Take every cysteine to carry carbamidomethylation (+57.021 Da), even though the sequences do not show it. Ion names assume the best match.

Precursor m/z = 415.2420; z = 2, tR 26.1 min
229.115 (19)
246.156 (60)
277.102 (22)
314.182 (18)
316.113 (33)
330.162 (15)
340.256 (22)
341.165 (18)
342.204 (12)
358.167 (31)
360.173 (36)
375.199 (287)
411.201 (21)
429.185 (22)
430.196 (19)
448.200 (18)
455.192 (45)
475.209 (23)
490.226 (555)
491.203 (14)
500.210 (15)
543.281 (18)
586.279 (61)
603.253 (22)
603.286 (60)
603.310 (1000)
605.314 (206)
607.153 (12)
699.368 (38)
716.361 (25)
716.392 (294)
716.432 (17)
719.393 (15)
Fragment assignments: 246.156 = y2, 375.199 = y3, 490.226 = y4, 603.310 = y5, 716.392 = y6, 340.256 = b3, 358.167 = y3-NH3, 586.279 = y5-NH3, 699.368 = y6-NH3, 316.113 = int. DEA, 342.204 = int. LID
Peptide call: ILIDEAR (moderate) or LLIDEAR (very low)
Precursor neutral mass: 828.469 Da

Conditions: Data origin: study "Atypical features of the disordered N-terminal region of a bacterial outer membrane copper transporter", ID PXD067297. The material is from Caulobacter vibrioides NA1000. Experimental condition: strain: NA1000; medium: PYE. Enzyme: trypsin. The instrument was timsTOF Pro.